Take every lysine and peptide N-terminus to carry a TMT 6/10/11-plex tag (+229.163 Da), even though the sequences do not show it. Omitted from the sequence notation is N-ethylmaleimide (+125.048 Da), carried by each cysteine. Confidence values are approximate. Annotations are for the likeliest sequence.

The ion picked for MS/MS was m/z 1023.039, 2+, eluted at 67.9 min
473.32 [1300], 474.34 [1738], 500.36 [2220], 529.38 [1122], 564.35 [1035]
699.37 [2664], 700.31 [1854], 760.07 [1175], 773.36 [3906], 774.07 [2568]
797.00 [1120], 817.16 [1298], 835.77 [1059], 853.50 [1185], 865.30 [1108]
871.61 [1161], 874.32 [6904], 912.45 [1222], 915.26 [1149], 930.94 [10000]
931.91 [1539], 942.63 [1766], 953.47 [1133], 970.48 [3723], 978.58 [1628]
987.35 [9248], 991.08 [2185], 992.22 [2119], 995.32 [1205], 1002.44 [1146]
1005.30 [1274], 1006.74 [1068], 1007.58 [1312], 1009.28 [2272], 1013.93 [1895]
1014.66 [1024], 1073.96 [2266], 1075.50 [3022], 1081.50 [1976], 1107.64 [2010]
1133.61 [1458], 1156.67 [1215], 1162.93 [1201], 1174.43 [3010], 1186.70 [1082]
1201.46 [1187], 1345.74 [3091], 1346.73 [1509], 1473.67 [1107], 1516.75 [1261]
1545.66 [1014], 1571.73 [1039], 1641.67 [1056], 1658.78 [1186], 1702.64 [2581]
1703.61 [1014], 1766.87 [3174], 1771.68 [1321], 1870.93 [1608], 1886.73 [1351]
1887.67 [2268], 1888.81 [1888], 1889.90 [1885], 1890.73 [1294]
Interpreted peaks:
y4 699.37
y6 +VN 912.45
y11 1516.75
b3 +AVE 529.38
b5 +DE 773.36
b8 +QMT 1133.61
prec-H2O++ 1013.93
Proposed sequence: AVEDEQMTVNPPEK
Certainty: 90%
Modifications: only the fixed ones | Taxon: Mus musculus | Measured neutral mass: 2044.063 Da | Residues the ladder does not order: A1-E3, D4-E5, Q6-T8, V9-N10, P11-K14

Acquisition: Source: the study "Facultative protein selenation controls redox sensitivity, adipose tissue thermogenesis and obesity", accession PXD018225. Taxon: Mus musculus. Protease for the digest: trypsin. Spectra were recorded on LTQ Orbitrap Velos using CID fragmentation. The fragment scans are low resolution (about ±0.5 m/z).